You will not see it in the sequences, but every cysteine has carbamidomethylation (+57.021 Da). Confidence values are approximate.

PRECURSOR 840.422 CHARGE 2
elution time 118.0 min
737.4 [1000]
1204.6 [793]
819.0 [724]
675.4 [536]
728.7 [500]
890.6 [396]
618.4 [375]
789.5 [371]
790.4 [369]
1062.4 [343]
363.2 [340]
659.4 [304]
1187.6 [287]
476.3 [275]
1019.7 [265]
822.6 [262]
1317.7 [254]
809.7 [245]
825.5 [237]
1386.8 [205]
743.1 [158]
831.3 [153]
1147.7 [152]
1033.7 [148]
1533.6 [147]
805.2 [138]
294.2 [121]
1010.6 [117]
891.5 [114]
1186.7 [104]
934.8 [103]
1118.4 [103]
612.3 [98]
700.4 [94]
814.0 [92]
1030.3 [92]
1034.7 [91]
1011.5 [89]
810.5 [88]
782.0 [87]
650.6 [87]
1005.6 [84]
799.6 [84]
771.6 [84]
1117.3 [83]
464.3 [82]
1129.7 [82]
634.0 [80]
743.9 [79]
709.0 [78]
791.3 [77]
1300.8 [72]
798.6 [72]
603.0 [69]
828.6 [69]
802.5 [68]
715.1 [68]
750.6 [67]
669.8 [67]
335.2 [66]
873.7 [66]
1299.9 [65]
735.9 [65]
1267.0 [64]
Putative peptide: [+43.0058]-YGVIGQETNGPGGLFK (85%); else anything else (15%)
Formula: C75H114N20O24; Theoretical neutral mass: 1678.8315 Da; Backbone bonds with an ion: 12 of 15; From protein: Probable 6-phospho-beta-glucosidase (licH, P46320); Organism: Bacillus subtilis; Order not shown by the fragments: P11-G12, G13-L14, F15-K16
Fragment ions: 294.2 (y2), 335.2 (a3), 363.2 (b3), 464.3 (y4), 476.3 (b4), 603.0 (y12^2), 618.4 (y6), 650.6 (y13-H2O^2), 659.4 (y13^2), 675.4 (y7), 709.0 (y14^2), 737.4 (y15^2), 789.5 (y8), 890.6 (y9), 1005.6 (b9), 1019.7 (y10), 1062.4 (b10), 1129.7 (y11-H2O), 1147.7 (y11), 1186.7 (y12-H2O), 1187.6 (y12-NH3), 1204.6 (y12), 1299.9 (y13-H2O), 1300.8 (y13-NH3), 1317.7 (y13), 1386.8 (b14)

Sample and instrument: Sample: Bacillus subtilis subsp. subtilis str. 168. For digestion, trypsin was used. MS2 fragmentation method: CID. Low-resolution MS/MS; allow 0.5 m/z on fragment masses.